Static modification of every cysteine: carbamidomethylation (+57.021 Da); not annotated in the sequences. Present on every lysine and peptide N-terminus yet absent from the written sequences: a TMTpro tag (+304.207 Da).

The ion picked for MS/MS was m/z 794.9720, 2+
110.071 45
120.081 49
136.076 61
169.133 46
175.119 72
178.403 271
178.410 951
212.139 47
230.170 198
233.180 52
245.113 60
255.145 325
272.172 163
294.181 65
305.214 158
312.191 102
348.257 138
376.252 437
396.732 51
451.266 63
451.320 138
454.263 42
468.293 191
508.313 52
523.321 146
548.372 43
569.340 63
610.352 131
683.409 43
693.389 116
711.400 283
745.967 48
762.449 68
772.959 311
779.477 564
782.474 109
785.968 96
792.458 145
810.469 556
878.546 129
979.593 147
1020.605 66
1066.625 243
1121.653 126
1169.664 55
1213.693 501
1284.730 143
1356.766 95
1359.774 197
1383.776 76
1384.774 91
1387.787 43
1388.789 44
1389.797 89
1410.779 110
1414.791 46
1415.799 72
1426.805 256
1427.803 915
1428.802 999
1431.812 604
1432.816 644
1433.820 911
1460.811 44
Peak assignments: 779.477 y7; 810.469 b5; 1213.693 y11; 376.252 b1; 255.145 y2-NH3; 711.400 b4; 1066.625 y10; 468.293 y4; 272.172 y2; 305.214 cleaved tag; 979.593 y9; 523.321 b2; 792.458 b5-H2O; 348.257 a1; 610.352 b3; 878.546 y8; 1121.653 b8; 693.389 b4-H2O; 782.474 a5; 312.191 int(PLT); 785.968 p-H2O 2+; 175.119 y1; 762.449 y7-NH3; 1020.605 b7; 294.181 int(PVP); 569.340 y5; 451.266 y4-NH3; 508.313 int(PLTPV); 120.081 Imm-F; 683.409 a4
Putative peptide: AFSTVPLTPVPR
Reliability: 99%
PTMs: only the fixed ones
Elemental formula: C68[13C]7H122N16[15N]2O19
Precursor mass error: -0.9 ppm
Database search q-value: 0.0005
Organism: Homo sapiens
Observed mass: 1587.929 Da
Residues whose order the peaks leave open: P6-L7, P9-V10

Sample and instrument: Sample: Homo sapiens. Cleavage enzyme: trypsin. Spectra were recorded on Orbitrap Fusion Lumos using HCD fragmentation.